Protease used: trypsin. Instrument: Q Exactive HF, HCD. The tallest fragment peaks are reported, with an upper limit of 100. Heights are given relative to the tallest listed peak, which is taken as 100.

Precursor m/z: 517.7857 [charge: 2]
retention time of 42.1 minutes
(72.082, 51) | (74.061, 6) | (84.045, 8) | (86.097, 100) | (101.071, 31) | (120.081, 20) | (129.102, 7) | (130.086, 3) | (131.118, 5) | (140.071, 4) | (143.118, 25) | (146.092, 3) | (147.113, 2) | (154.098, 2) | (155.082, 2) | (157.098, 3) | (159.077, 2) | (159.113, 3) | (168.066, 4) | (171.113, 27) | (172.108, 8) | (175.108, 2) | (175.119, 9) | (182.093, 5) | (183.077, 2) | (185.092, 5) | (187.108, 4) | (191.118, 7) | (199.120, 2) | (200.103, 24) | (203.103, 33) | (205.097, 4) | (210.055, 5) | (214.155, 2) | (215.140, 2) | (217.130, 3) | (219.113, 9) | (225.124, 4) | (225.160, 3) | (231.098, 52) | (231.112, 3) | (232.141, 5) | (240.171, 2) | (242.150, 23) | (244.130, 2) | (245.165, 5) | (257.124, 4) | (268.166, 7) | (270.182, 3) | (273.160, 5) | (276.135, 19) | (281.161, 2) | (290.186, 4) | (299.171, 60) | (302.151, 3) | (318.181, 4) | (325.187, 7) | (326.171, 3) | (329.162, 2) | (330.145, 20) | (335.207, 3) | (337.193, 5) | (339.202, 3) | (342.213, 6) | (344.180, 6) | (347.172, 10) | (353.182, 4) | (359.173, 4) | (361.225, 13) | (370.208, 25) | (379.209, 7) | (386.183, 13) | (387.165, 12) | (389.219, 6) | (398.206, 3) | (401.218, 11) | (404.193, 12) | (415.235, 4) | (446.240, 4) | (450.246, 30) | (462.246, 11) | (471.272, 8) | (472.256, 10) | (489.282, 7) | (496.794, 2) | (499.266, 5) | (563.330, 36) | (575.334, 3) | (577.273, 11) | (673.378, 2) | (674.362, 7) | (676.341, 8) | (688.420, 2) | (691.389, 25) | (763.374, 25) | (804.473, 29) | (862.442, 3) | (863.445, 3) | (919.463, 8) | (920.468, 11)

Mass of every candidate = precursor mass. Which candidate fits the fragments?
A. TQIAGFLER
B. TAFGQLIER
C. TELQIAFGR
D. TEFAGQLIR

TELQIAFGR, listed as C.

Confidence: near certain
Fragment annotation: 74.061 a1, 84.045 imm E-H2O, 86.097 imm L/I, 101.071 imm Q, 120.081 imm F, 175.119 y1, 203.103 a2, 231.098 b2, 232.141 y2, 276.135 int. AFG, 326.171 b3-H2O, 344.180 b3, 379.209 y3, 389.219 int. IAFG, 450.246 y4, 563.330 y5, 674.362 y6-NH3, 691.389 y6, 804.473 y7